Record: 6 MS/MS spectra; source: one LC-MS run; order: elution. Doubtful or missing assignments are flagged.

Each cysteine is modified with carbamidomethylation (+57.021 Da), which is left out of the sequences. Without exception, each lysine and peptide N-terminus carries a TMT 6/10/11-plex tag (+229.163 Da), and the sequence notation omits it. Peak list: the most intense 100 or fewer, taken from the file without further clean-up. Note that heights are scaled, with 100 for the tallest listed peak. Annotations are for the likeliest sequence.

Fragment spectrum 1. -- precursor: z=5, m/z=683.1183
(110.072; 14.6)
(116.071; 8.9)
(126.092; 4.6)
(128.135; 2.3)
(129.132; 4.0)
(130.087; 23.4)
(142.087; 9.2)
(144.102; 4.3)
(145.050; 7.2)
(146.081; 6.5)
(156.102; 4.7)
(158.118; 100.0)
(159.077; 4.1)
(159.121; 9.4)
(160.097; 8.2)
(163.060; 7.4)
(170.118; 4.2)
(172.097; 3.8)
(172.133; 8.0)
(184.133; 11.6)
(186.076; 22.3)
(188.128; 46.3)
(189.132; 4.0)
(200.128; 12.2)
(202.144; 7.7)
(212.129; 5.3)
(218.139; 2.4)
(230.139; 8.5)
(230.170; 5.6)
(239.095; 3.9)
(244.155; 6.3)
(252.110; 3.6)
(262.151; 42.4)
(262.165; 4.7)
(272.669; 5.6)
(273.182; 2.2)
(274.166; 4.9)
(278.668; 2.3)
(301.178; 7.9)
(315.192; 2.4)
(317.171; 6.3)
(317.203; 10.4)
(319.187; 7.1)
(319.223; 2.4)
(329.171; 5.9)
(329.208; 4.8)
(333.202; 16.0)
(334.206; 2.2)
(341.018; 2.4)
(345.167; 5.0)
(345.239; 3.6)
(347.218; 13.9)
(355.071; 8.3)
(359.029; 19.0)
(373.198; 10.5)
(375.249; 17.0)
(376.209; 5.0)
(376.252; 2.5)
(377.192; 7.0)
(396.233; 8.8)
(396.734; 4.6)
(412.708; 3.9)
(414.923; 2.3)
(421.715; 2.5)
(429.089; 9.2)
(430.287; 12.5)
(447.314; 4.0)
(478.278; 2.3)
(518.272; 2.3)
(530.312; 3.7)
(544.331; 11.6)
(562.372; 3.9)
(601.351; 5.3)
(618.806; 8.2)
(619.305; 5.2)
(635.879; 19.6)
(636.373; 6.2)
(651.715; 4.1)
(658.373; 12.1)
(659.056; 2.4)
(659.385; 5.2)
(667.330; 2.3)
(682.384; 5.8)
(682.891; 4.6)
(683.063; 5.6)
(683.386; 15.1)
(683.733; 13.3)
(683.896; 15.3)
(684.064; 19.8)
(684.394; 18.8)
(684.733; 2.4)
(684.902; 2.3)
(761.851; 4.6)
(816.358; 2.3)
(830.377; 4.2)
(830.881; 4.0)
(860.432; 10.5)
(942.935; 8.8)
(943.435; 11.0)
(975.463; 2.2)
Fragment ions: 262.151 y2, 396.233 y5^2+, 518.272 y7^2+, 618.806 y9^2+, 761.851 y12^2+, 830.377 y13^2+, 942.935 y15^2+, 317.203 b1, 430.287 b2, 544.331 b3, 601.351 b4, 658.373 b5, 860.432 b7, 530.312 internal DGK, 110.072 immonium H, 230.170 tag ion, 128.135 tag reporter, 129.132 tag reporter, 396.734 y5^2+ 13C, 619.305 y9^2+ 13C, 830.881 y13^2+ 13C, 943.435 y15^2+ 13C
Peptide matches:
1) SLNGGSDAQESNHPQHNGDSNEDGKDSR as its M+1 isotope (highly likely)
2) SLNGGSDAQESN[Deamidated]HPQHNGDSNEDGKDSR (less likely)
Modified residues: only the fixed ones | Share of listed intensity explained: 22% | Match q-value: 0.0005 | Protein: PC4 and SFRS1-interacting protein (Psip1, Q99JF8) | Order not shown by the fragments: S6-D7, A8-H13, P14-Q15, N17-D19, S20-N21, E22-D23, G24-D26, S27-R28

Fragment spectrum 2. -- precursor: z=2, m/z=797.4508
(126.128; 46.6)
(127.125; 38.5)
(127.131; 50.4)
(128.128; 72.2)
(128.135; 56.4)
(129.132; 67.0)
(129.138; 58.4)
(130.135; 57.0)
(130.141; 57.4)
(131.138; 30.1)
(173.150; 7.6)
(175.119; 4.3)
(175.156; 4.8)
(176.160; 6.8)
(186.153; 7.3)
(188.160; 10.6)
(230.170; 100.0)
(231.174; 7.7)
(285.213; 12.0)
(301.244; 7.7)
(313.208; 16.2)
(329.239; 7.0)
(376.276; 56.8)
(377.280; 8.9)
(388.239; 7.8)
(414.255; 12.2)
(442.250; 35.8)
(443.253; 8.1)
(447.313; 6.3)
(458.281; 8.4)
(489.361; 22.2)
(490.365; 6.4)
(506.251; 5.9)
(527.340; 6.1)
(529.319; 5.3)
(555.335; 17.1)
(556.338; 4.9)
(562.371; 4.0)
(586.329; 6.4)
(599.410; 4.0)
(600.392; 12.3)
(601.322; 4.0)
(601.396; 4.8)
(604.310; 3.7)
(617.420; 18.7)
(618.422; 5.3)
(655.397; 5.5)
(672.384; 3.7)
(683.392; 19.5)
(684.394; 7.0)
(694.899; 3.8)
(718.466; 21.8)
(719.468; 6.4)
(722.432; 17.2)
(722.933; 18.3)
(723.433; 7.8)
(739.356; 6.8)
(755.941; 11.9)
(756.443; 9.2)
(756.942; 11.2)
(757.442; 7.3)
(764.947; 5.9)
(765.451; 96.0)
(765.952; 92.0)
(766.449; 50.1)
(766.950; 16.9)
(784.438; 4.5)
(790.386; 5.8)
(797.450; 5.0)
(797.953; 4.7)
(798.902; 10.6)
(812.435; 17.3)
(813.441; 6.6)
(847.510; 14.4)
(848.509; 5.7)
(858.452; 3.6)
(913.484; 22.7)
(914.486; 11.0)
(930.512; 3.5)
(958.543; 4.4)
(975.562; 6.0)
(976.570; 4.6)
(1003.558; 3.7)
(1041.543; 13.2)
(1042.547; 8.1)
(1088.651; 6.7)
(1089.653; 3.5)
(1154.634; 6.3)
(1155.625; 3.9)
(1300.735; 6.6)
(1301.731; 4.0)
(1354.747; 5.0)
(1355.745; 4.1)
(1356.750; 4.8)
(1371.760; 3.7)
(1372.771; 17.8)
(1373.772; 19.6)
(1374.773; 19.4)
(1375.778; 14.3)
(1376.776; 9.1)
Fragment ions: 376.276 y1, 489.361 y2, 617.420 y3, 718.466 y4, 847.510 y5, 975.562 y6, 1088.651 y7, 506.251 b2, 599.410 y3-H2O, 600.392 y3-NH3, 958.543 y6-NH3, 442.250 b2-CH4SO, 555.335 b3-CH4SO, 601.322 b3-H2O, 683.392 b4-CH4SO, 812.435 b5-CH4SO, 913.484 b6-CH4SO, 1041.543 b7-CH4SO, 1154.634 b8-CH4SO, 765.451 parent-CH4SO^2+, 797.450 parent^2+, 230.170 tag ion, 126.128 tag reporter, 127.125 tag reporter, 127.131 tag reporter, 128.128 tag reporter, 128.135 tag reporter, 129.132 tag reporter, 129.138 tag reporter, 130.135 tag reporter, 130.141 tag reporter, 131.138 tag reporter, 231.174 tag ion 13C, 377.280 y1 13C, 443.253 b2-CH4SO 13C, 490.365 y2 13C, 556.338 b3-CH4SO 13C, 601.396 y3-NH3 13C, 618.422 y3 13C, 684.394 b4-CH4SO 13C, 719.468 y4 13C, 765.952 parent-CH4SO^2+ 13C, 766.449 parent-CH4SO^2+ 13C2, 766.950 parent-CH4SO^2+ 13C3, 797.953 parent^2+ 13C, 813.441 b5-CH4SO 13C, 848.509 y5 13C, 914.486 b6-CH4SO 13C, 976.570 y6 13C, 1042.547 b7-CH4SO 13C, 1089.653 y7 13C
Peptide matches:
1) M[Oxidation]ELQETQLK (more likely than not)

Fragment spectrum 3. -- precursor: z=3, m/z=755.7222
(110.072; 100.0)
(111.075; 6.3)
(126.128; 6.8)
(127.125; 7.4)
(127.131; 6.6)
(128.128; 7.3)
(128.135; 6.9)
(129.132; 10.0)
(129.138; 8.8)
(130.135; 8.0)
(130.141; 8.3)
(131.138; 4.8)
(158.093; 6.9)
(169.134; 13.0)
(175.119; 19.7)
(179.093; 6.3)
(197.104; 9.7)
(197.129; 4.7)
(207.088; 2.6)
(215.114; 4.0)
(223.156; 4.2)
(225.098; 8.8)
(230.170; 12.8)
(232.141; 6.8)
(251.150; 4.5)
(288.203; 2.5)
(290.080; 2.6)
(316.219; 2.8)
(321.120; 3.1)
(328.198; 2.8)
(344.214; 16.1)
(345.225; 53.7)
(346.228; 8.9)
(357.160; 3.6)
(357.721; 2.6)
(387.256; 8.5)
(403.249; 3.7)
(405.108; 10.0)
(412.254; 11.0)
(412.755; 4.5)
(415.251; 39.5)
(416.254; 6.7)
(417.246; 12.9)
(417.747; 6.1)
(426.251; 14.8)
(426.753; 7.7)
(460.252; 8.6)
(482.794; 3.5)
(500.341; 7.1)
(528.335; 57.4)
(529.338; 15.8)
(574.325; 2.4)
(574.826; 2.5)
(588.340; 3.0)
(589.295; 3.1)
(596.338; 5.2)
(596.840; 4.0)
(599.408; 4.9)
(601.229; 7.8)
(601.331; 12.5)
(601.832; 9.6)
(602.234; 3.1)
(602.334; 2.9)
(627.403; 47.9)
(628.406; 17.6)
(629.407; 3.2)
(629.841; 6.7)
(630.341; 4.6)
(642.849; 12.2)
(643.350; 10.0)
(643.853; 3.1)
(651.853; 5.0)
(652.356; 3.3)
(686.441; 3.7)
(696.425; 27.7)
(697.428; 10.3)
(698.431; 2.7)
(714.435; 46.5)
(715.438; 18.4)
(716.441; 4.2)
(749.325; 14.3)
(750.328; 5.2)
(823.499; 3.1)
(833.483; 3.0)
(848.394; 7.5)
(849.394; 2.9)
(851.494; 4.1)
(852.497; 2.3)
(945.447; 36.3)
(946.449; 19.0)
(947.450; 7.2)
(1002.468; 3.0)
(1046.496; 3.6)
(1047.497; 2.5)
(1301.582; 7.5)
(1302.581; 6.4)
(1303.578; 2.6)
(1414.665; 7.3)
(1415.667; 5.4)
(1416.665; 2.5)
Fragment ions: 175.119 y1, 232.141 y2, 345.225 y3, 460.252 y4, 589.295 y5, 749.325 y6, 848.394 y7, 945.447 y8, 1046.496 y9, 1301.582 y12, 1414.665 y13, 344.214 b1, 415.251 b2, 528.335 b3, 627.403 b4, 714.435 b5, 851.494 b6, 426.251 b6^2+, 482.794 b7^2+, 158.093 y1-NH3, 215.114 y2-NH3, 328.198 y3-NH3, 696.425 b5-H2O, 833.483 b6-H2O, 417.246 b6-H2O^2+, 601.331 b10-H2O^2+, 651.853 b11-H2O^2+, 316.219 a1, 387.256 a2, 500.341 a3, 599.408 a4, 686.441 a5, 823.499 a6, 169.134 internal PV-CO, 197.104 internal SH-CO, 197.129 internal PV, 207.088 internal SH-H2O, 223.156 internal HL-CO, 225.098 internal SH, 251.150 internal HL, 290.080 internal CE, 357.160 internal PVC, 405.108 internal CED, 601.229 internal PVCED, 110.072 immonium H, 230.170 tag ion, 126.128 tag reporter, 127.125 tag reporter, 127.131 tag reporter, 128.128 tag reporter, 128.135 tag reporter, 129.132 tag reporter, 129.138 tag reporter, 130.135 tag reporter, 130.141 tag reporter, 131.138 tag reporter, 111.075 immonium H 13C, 346.228 y3 13C, 416.254 b2 13C, 417.747 b6-H2O^2+ 13C, 426.753 b6^2+ 13C, 529.338 b3 13C, 601.832 b10-H2O^2+ 13C, 602.234 internal PVCED 13C, 602.334 b10-H2O^2+ 13C2, 628.406 b4 13C, 629.407 b4 13C2, 652.356 b11-H2O^2+ 13C, 697.428 b5-H2O 13C, 698.431 b5-H2O 13C2, 715.438 b5 13C, 716.441 b5 13C2, 750.328 y6 13C, 849.394 y7 13C, 852.497 b6 13C, 946.449 y8 13C, 947.450 y8 13C2, 1047.497 y9 13C, 1302.581 y12 13C, 1303.578 y12 13C2, 1415.667 y13 13C, 1416.665 y13 13C2
Peptide matches:
1) NALVSHLD[Dehydrated]GTTPVCEDIGR (more likely than not)
2) NALVSHLDGT[Dehydrated]TPVCEDIGR (less likely)
Protein: Cytochrome b-c1 complex subunit 1, mitochondrial (Uqcrc1, Q9CZ13)

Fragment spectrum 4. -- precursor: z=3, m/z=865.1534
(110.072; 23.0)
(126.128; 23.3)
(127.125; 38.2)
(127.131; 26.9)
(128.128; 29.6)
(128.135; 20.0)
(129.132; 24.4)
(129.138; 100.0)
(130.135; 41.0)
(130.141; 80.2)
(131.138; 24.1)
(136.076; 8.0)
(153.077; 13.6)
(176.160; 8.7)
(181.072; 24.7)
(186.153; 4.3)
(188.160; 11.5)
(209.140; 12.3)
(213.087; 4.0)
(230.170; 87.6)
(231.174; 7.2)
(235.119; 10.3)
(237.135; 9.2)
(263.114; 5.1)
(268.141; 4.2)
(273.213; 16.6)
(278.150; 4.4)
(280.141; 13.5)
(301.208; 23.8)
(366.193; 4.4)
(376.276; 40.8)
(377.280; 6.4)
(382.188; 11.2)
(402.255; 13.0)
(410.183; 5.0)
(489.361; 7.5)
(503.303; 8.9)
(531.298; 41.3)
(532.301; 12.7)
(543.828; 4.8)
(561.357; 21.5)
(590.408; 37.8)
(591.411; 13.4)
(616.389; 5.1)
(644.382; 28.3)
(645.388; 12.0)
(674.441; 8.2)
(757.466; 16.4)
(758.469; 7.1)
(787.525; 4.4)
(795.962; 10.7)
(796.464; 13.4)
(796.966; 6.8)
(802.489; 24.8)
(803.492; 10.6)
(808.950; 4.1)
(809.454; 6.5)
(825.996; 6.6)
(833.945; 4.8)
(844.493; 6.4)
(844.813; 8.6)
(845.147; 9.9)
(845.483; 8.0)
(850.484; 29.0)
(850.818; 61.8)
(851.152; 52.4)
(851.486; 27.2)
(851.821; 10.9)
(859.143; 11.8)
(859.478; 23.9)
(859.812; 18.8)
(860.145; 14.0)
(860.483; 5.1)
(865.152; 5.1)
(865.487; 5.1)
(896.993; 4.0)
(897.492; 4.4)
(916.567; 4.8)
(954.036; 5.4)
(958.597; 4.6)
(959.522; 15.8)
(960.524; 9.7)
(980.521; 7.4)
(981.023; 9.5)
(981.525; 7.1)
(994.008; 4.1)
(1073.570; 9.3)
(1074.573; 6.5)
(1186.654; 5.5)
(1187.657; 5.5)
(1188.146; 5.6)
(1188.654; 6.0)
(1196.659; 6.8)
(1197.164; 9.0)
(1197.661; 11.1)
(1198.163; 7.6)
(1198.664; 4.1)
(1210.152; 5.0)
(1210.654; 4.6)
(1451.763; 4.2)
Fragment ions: 376.276 y1, 489.361 y2, 590.408 y3, 802.489 y5, 958.597 y6, 301.208 b1, 402.255 b2, 531.298 b3, 644.382 b4, 757.466 b5, 844.493 b6, 959.522 b7, 1073.570 b8, 1186.654 b9, 808.950 y11-NH3^2+, 273.213 a1, 503.303 a3, 616.389 a4, 859.143 parent-NH3^3+, 136.076 immonium Y, 230.170 tag ion, 126.128 tag reporter, 127.125 tag reporter, 127.131 tag reporter, 128.128 tag reporter, 128.135 tag reporter, 129.132 tag reporter, 129.138 tag reporter, 130.135 tag reporter, 130.141 tag reporter, 131.138 tag reporter, 231.174 tag ion 13C, 377.280 y1 13C, 532.301 b3 13C, 591.411 y3 13C, 645.388 b4 13C, 758.469 b5 13C, 803.492 y5 13C, 809.454 y11-NH3^2+ 13C, 859.478 parent-NH3^3+ 13C, 859.812 parent-NH3^3+ 13C2, 860.145 parent-NH3^3+ 13C3, 960.524 b7 13C, 1074.573 b8 13C, 1187.657 b9 13C, 1188.654 b9 13C2
Peptide matches:
1) ATEILSDNIYRQ[Deamidated]RPDTLK as its M+1 isotope (highly likely)
Modified residues: deamidation on Q12 | Share of listed intensity explained: 63% | Protein: Nebulin (Neb, A0A571BF58) | Order not shown by the fragments: Y10-Q12, P14-D15

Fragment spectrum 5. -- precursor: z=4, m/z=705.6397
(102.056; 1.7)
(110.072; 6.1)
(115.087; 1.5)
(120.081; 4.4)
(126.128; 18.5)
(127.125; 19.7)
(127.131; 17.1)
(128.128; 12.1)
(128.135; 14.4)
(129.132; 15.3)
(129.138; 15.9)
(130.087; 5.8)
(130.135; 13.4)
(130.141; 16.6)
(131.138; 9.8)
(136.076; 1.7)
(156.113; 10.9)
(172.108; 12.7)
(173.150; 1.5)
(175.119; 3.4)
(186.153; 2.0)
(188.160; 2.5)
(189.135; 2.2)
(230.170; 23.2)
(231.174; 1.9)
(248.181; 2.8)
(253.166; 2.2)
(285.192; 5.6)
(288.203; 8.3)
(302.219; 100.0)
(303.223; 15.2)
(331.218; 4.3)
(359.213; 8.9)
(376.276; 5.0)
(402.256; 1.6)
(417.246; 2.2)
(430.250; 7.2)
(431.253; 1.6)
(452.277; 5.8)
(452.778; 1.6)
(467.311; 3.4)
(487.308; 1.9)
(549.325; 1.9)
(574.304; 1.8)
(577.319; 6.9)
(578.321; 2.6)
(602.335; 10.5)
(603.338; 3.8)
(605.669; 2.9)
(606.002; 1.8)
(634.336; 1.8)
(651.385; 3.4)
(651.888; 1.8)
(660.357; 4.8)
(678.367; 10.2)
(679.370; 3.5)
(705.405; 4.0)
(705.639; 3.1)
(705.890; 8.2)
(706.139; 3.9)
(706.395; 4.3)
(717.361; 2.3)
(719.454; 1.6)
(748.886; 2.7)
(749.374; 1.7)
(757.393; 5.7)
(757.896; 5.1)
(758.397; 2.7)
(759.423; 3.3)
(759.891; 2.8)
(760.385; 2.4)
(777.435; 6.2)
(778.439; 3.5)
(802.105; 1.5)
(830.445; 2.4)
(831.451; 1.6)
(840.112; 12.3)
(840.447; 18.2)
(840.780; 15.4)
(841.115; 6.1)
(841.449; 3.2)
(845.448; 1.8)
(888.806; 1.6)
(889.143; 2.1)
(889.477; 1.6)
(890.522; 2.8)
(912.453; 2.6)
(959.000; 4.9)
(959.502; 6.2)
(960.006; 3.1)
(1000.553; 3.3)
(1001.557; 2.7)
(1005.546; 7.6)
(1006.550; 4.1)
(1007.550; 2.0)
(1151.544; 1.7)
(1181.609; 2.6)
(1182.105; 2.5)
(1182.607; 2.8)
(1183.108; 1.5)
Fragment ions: 175.119 y1, 288.203 y2, 417.246 y3, 452.277 y5^2+, 651.385 y9^2+, 605.669 y13^3+, 359.213 b1, 430.250 b2, 577.319 b3, 678.367 b4, 777.435 b5, 890.522 b6, 1005.546 b7, 759.891 b11^2+, 959.000 b15^2+, 660.357 b4-H2O, 759.423 b5-H2O, 331.218 a1, 402.256 a2, 549.325 a3, 705.639 parent^4+, 602.335 internal DKE, 102.056 immonium E, 120.081 immonium F, 230.170 tag ion, 126.128 tag reporter, 127.125 tag reporter, 127.131 tag reporter, 128.128 tag reporter, 128.135 tag reporter, 129.132 tag reporter, 129.138 tag reporter, 130.135 tag reporter, 130.141 tag reporter, 131.138 tag reporter, 231.174 tag ion 13C, 431.253 b2 13C, 452.778 y5^2+ 13C, 578.321 b3 13C, 603.338 internal DKE 13C, 606.002 y13^3+ 13C, 651.888 y9^2+ 13C, 679.370 b4 13C, 705.890 parent^4+ 13C, 706.139 parent^4+ 13C2, 706.395 parent^4+ 13C3, 778.439 b5 13C, 959.502 b15^2+ 13C, 960.006 b15^2+ 13C2, 1006.550 b7 13C, 1007.550 b7 13C2
Peptide matches:
1) EAFTVIDQNRDGIIDKED[Methyl]LR (about even)
2) EAFTVIDQNRDGIIDKE[Methyl]DLR (less likely)
3) EAFTVIDQNRDGIIDKEDLR[Methyl] (less likely)

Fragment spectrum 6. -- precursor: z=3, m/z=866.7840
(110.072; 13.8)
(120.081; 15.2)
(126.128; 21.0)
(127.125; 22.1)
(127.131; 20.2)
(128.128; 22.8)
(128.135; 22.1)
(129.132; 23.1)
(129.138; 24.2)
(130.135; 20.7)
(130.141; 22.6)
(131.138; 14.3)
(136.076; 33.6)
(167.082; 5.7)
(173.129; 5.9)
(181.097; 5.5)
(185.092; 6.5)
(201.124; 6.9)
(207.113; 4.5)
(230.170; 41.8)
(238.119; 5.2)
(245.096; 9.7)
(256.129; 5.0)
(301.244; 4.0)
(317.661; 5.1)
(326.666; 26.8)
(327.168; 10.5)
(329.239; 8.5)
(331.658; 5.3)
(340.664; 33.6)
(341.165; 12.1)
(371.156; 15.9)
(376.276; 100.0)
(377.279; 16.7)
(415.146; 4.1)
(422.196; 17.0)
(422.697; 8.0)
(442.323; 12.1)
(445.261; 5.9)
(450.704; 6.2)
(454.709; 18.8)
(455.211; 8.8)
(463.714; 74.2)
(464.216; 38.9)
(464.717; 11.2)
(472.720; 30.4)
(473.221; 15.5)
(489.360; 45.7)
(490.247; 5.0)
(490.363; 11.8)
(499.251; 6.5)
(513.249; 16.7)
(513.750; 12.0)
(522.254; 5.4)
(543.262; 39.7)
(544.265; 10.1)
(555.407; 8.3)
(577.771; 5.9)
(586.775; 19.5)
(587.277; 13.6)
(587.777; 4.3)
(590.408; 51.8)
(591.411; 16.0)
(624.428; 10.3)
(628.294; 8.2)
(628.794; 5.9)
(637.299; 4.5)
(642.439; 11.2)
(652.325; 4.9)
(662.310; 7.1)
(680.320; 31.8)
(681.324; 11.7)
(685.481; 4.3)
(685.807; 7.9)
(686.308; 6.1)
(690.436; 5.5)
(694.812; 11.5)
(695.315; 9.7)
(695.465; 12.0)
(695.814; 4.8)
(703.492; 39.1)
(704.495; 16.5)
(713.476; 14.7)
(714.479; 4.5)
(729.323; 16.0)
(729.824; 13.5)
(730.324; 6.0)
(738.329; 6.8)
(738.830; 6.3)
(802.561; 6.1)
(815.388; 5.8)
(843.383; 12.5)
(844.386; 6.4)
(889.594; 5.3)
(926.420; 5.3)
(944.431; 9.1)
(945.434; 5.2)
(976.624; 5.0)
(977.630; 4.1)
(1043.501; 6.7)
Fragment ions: 376.276 y1, 489.360 y2, 590.408 y3, 703.492 y4, 802.561 y5, 889.594 y6, 976.624 y7, 543.262 b3, 680.320 b4, 340.664 b4^2+, 843.383 b5, 422.196 b5^2+, 944.431 b6, 472.720 b6^2+, 1043.501 b7, 522.254 b7^2+, 586.775 b8^2+, 637.299 b9^2+, 694.812 b10^2+, 738.329 b11^2+, 685.481 y4-H2O, 662.310 b4-H2O, 331.658 b4-H2O^2+, 926.420 b6-H2O, 463.714 b6-H2O^2+, 513.249 b7-H2O^2+, 577.771 b8-H2O^2+, 628.294 b9-H2O^2+, 685.807 b10-H2O^2+, 729.323 b11-H2O^2+, 652.325 a4, 815.388 a5, 173.129 internal TV-CO, 201.124 internal TV, 110.072 immonium H, 120.081 immonium F, 136.076 immonium Y, 230.170 tag ion, 126.128 tag reporter, 127.125 tag reporter, 127.131 tag reporter, 128.128 tag reporter, 128.135 tag reporter, 129.132 tag reporter, 129.138 tag reporter, 130.135 tag reporter, 130.141 tag reporter, 131.138 tag reporter, 341.165 b4^2+ 13C, 377.279 y1 13C, 422.697 b5^2+ 13C, 464.216 b6-H2O^2+ 13C, 464.717 b6-H2O^2+ 13C2, 473.221 b6^2+ 13C, 490.363 y2 13C, 513.750 b7-H2O^2+ 13C, 544.265 b3 13C, 587.277 b8^2+ 13C, 587.777 b8^2+ 13C2, 591.411 y3 13C, 628.794 b9-H2O^2+ 13C, 681.324 b4 13C, 686.308 b10-H2O^2+ 13C, 695.315 b10^2+ 13C, 695.814 b10^2+ 13C2, 704.495 y4 13C, 729.824 b11-H2O^2+ 13C, 730.324 b11-H2O^2+ 13C2, 738.830 b11^2+ 13C, 844.386 b5 13C, 945.434 b6 13C, 977.630 y7 13C
Peptide matches:
1) TDD[Dehydrated]HYTVETDSFSSVLTIK (about even)
2) TD[Dehydrated]DHYTVETDSFSSVLTIK (about even)
3) T[Dehydrated]DDHYTVETDSFSSVLTIK (less likely)
Protein: Titin (Ttn, A2ASS6)

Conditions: Source organism: Mus musculus. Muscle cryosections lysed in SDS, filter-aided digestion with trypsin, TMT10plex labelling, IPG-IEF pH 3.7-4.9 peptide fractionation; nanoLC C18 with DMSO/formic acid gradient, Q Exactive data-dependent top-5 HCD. Sample conditions: strain: C57BL/6 background; material: tibialis anterior muscle; health: mixed: healthy and Duchenne muscular dystrophy models; multiplexed genotypes: wild type, mdx, mdx52 (3 mice each); fraction: IEF fraction 47. Protein cleavage by trypsin. Peptides were fragmented with HCD and the spectra were recorded on Q Exactive.